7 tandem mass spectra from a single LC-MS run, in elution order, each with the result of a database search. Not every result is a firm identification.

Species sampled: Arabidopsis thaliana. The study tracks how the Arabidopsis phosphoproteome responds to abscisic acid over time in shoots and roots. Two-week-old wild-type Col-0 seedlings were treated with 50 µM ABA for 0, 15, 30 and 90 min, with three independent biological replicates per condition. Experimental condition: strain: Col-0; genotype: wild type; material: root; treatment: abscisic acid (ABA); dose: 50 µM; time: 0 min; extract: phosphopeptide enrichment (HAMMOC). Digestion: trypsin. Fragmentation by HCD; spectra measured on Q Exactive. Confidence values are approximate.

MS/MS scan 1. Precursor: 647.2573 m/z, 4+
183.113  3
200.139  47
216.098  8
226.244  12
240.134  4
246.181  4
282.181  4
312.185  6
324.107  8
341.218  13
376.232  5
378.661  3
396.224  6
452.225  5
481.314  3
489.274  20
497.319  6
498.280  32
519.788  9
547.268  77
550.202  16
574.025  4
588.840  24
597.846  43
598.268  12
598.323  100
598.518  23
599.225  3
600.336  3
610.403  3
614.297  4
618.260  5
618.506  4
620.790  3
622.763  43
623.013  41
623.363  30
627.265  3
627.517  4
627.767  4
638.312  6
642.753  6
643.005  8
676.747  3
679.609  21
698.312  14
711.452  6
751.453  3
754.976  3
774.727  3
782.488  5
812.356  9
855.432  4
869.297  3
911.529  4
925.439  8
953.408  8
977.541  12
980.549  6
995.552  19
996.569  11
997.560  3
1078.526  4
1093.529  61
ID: RS(ph)PEPHDS(ph)S(ph)EADSAEKPTHIR (prob. 50%); alternatively anything else (prob. 50%)
Observed mass: 2585.000 Da
Fragment matches: 312.185 y5++, 324.107 b2, 376.232 y6++, 452.225 b4-H3PO4, 519.788 y9++, 550.202 b4, 622.763 prec-H3PO4++++, 623.013 prec-H3PO4++++ 13C, 623.363 y5, 642.753 prec-H2O++++, 643.005 prec-NH3++++, 679.609 y17+++, 751.453 y6, 754.976 y19+++, 774.727 b12++, 869.297 b15-H3PO4++

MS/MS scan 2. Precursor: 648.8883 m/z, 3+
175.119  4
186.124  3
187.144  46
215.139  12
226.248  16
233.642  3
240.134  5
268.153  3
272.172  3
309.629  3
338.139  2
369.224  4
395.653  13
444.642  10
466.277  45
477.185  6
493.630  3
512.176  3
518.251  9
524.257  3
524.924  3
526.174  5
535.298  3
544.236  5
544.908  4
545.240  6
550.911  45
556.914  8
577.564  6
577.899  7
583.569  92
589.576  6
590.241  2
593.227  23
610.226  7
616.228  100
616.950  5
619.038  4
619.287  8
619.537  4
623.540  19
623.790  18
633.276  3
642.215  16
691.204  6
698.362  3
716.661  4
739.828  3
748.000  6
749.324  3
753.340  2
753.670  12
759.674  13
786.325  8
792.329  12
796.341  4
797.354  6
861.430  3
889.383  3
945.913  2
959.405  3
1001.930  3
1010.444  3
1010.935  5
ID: S(ph)RS(ph)RS(ph)GDYYS(ph)PPPR (prob. 95%)
Theoretical neutral mass: 1943.6407 Da; Observed mass: 1943.643 Da
Fragment matches: 175.119 y1, 233.642 y4++, 268.153 y5-H3PO4++, 272.172 y2, 369.224 y3, 444.642 b7-H3PO4++, 466.277 y4, 493.630 b7++, 526.174 b8-H3PO4++, 535.298 y5-H3PO4, 616.228 prec-H3PO4+++, 633.276 y5, 691.204 b10-H3PO4++, 698.362 y6-H3PO4, 796.341 y6, 861.430 y7-H3PO4, 959.405 y7

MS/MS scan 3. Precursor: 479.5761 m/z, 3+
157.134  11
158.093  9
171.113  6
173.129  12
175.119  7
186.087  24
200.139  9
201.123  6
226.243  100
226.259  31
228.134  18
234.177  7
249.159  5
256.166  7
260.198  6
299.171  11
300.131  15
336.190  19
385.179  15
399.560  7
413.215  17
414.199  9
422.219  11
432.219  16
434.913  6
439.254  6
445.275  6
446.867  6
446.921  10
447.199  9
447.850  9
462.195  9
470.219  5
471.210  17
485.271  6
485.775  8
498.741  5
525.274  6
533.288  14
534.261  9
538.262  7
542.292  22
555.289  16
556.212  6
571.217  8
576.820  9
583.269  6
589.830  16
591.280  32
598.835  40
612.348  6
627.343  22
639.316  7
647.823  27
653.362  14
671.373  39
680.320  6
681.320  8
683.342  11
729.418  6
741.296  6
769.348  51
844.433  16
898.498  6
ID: AAINANLPETS(ph)KK (prob. 80%); alternatively AAINANLPET(ph)SKK (prob. 20%)
Observed mass: 1435.706 Da
Fragment matches, assuming the first: 256.166 b3, 299.171 AIN internal, 300.131 NAN internal, 336.190 y6-H3PO4++, 385.179 y6++, 413.215 INAN internal, 432.219 y11+++, 445.275 y4-H3PO4, 446.921 prec-H3PO4+++, 485.271 y9-H3PO4++, 498.741 y8++, 534.261 y9++, 538.262 b6-NH3, 542.292 y10-H3PO4++, 555.289 b6, 591.280 y10++, 598.835 y11-H3PO4++, 639.316 y11-NH3++, 647.823 y11++, 671.373 y6-H3PO4, 683.342 y12++, 769.348 y6, 898.498 y8-H3PO4

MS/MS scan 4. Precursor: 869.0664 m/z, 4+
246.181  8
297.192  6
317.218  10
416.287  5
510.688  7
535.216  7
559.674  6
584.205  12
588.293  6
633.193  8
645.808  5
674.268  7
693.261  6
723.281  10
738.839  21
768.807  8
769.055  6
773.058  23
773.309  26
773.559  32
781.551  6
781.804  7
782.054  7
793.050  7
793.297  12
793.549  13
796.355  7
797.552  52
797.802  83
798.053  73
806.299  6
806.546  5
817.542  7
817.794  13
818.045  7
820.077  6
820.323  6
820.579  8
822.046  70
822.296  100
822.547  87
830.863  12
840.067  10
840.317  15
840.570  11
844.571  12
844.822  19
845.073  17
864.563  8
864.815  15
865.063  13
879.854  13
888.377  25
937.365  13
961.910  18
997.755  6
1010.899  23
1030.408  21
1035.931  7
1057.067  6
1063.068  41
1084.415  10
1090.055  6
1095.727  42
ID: S(ph)T(ph)PAKNSDSEEM(ox)FDS(ph)DGEDEEEDKEVAVK (prob. 15%); alternatively ST(ph)PAKNSDS(ph)EEM(ox)FDS(ph)DGEDEEEDKEVAVK (prob. 15%); alternatively ST(ph)PAKNS(ph)DSEEM(ox)FDS(ph)DGEDEEEDKEVAVK (prob. 15%); alternatively S(ph)TPAKNS(ph)DSEEM(ox)FDS(ph)DGEDEEEDKEVAVK (prob. 10%); alternatively anything else (prob. 45%)
Observed mass: 3472.236 Da
Fragment matches, assuming the first: 246.181 y2, 317.218 y3, 416.287 y4, 588.293 y10++, 645.808 y11++, 674.268 y17+++, 723.281 y18+++, 738.839 y13++, 796.355 y14++, 830.863 y15-H3PO4++, 844.571 prec-H3PO4++++, 844.822 prec-H3PO4++++ 13C, 845.073 prec-H3PO4++++ 13C2, 864.563 prec-H2O++++, 864.815 prec-NH3++++, 865.063 prec-NH3++++ 13C, 879.854 y15++, 888.377 y16-H3PO4++, 937.365 y16++, 961.910 y17-H3PO4++, 1010.899 y17++, 1084.415 y18++

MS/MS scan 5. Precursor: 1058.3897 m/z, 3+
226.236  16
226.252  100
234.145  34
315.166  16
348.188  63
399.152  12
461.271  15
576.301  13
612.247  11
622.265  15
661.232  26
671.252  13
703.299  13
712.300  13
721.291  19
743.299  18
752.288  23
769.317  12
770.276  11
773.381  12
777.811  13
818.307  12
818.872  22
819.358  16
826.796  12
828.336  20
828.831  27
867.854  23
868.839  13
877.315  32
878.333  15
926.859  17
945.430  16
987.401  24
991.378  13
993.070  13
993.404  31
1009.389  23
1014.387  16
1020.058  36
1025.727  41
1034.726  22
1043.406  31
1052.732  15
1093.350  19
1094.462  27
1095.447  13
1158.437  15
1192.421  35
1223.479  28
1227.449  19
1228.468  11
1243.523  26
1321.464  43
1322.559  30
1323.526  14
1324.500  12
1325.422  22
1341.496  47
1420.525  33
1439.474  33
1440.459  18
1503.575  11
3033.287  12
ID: AES(ph)ETGT(ph)KEVEVTNVNS(ph)DGDQS(ph)DINSK (prob. 45%); alternatively AES(ph)ET(ph)GTKEVEVTNVNS(ph)DGDQS(ph)DINSK (prob. 35%); alternatively AESET(ph)GT(ph)KEVEVTNVNS(ph)DGDQS(ph)DINSK (prob. 15%)
Observed mass: 3172.147 Da
Fragment matches, assuming the first: 234.145 y2, 315.166 VTN internal, 348.188 y3, 399.152 b4-H3PO4, 461.271 y4, 576.301 y5, 612.247 b11-H3PO4++, 661.232 b11++, 671.252 y12-H3PO4++, 712.300 b13-H3PO4++, 743.299 y6, 752.288 b13-H2O++, 769.317 b14-H3PO4++, 773.381 y7-H3PO4, 777.811 y14-H3PO4++, 818.307 b14++, 818.872 b15-H3PO4++, 826.796 y14++, 828.336 y15-H3PO4++, 828.831 y15-H3PO4++ 13C, 867.854 b15++, 877.315 y15++, 926.859 y16++, 945.430 y9-H3PO4, 991.378 y17++, 1025.727 prec-H3PO4+++, 1043.406 y9, 1093.350 b9, 1158.437 y10, 1192.421 b10, 1223.479 b11-H3PO4, 1227.449 y11-H3PO4, 1321.464 b11, 1322.559 b12-H3PO4, 1325.422 y11, 1341.496 y12-H3PO4, 1420.525 b12, 1439.474 y12, 1503.575 b13-H2O

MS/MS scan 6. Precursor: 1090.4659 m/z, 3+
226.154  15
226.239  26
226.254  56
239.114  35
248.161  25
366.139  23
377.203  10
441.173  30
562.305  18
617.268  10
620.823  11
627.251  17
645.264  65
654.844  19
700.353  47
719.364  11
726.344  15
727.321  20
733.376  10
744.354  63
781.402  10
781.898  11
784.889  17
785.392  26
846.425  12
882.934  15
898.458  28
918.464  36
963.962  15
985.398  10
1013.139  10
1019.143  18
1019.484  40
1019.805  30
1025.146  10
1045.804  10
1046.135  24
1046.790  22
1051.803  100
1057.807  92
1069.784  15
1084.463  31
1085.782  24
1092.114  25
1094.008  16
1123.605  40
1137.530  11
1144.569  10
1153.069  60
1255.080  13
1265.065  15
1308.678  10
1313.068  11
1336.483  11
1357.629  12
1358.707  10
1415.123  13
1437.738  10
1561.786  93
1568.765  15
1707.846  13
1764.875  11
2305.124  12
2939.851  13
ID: HTSN(deam)GFPS(ph)SSPS(ph)SPAVMEGQPKPTPPEETK (prob. 90%)
Theoretical neutral mass: 3268.3673 Da; Observed mass: 3268.376 Da
Fragment matches: 226.154 PK internal, 239.114 b2, 248.161 y2, 377.203 y3, 441.173 b4, 562.305 y10++, 617.268 a6, 627.251 b6-H2O, 645.264 b6, 654.844 y12++, 700.353 y6, 719.364 y13++, 784.889 y14++, 785.392 y14++ 13C, 898.458 y8, 918.464 y17++, 985.398 b10-H3PO4, 1057.807 prec-H3PO4+++, 1084.463 prec-H2O+++, 1094.008 y20++, 1123.605 y10, 1137.530 y21++, 1308.678 y12, 1313.068 y24++, 1336.483 b13-H3PO4, 1415.123 y26++, 1437.738 y13, 1568.765 y14

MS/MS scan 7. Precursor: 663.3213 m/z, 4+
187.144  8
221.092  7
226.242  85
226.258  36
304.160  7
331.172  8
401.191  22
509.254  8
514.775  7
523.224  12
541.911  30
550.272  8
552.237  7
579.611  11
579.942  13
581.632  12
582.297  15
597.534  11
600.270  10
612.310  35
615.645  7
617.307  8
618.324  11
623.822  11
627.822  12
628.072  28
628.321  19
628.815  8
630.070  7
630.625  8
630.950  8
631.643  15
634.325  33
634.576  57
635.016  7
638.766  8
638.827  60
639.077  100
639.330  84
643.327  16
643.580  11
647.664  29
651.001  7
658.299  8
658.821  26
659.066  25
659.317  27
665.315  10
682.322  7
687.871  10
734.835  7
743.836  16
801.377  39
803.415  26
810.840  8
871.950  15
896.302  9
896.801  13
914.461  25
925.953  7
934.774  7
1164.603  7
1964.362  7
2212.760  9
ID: SSRPTT(ph)PTHGSSPIHLLHNFNNR (prob. 55%); alternatively SSRPT(ph)TPTHGSSPIHLLHNFNNR (prob. 25%); alternatively anything else (prob. 20%)
Observed mass: 2649.256 Da
Fragment matches, assuming the first: 331.172 b3, 401.191 y6++, 523.224 b9++, 541.911 b15+++, 550.272 y4, 579.611 b16+++, 579.942 b16+++ 13C, 581.632 y15+++, 612.310 b6-H3PO4, 617.307 b17+++, 638.766 b12++, 638.827 prec-H3PO4++++, 639.077 prec-H3PO4++++ 13C, 639.330 prec-H3PO4++++ 13C2, 647.664 y17+++, 658.821 prec-H2O++++, 659.066 prec-NH3++++, 659.317 prec-NH3++++ 13C, 687.871 y11++, 734.835 b14-H2O++, 743.836 b14++, 801.377 y6, 803.415 y14++, 871.950 y15++, 914.461 y7, 1164.603 y9